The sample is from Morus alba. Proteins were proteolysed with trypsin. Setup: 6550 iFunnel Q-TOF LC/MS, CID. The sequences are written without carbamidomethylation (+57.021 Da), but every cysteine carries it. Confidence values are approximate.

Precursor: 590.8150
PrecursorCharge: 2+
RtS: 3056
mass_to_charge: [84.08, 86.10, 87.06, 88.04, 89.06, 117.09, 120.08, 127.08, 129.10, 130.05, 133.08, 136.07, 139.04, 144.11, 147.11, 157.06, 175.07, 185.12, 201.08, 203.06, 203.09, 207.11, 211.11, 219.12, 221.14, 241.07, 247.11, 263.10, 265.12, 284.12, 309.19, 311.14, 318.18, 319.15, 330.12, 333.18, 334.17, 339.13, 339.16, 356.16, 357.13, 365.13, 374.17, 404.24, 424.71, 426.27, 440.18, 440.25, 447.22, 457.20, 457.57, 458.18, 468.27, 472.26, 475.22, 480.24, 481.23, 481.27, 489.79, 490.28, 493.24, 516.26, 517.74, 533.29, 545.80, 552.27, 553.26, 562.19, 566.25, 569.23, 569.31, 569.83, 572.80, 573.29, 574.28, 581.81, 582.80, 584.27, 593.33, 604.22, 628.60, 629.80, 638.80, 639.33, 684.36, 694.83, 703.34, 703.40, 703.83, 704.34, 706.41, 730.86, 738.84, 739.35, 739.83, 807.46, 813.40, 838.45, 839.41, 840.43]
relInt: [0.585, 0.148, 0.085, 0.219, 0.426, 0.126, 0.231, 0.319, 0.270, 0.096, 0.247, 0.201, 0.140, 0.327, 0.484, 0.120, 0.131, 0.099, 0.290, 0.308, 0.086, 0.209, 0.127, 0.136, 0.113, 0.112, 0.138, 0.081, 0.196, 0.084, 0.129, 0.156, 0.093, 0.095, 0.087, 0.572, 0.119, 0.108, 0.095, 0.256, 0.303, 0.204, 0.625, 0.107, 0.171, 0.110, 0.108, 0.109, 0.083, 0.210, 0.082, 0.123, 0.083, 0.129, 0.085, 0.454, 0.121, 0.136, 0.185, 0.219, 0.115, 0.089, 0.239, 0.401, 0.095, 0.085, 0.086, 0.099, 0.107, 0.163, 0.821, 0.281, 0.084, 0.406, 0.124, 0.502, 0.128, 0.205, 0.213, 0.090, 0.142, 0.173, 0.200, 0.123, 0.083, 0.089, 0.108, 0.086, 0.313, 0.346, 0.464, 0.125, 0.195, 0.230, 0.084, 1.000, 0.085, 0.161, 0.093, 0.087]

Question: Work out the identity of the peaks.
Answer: y3 (333.18) | y4 (480.24) | y5 (593.33) | y6 (706.41) | y7 (807.46) | y8^2 (489.79) | y9^2 (533.29) | b2 (203.06) | b3 (374.17) | b4 (475.22) | y1-18 (129.10) | y8-17^2 (481.27) | b3-18 (356.16) | b3-17 (357.13) | b4-18 (457.20) | b4-17 (458.18) | b6-17 (684.36) | a1 (88.04) | a2 (175.07) | parent-18^2 (581.81) | internal LFGE (447.22) | Imm-K-17 (84.08) | Imm-L/I (86.10) | Imm-F (120.08)

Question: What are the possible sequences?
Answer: DSK[+43.0058]TLLFGEK
Assignment confidence: fairly confident, 90%
Alternative assignments: nothing close

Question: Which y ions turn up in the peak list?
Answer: y3, y4, y5, y6, y7, y8 and y9.

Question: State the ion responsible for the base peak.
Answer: m/z 807.46 represents y7, namely the last 7 residues (TLLFGEK), charge 1+.

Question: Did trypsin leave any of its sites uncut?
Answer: There are none.

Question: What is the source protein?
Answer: Glyceraldehyde-3-phosphate dehydrogenase (L484_006727, W9RTC6, Morus notabilis), residues 68 to 77.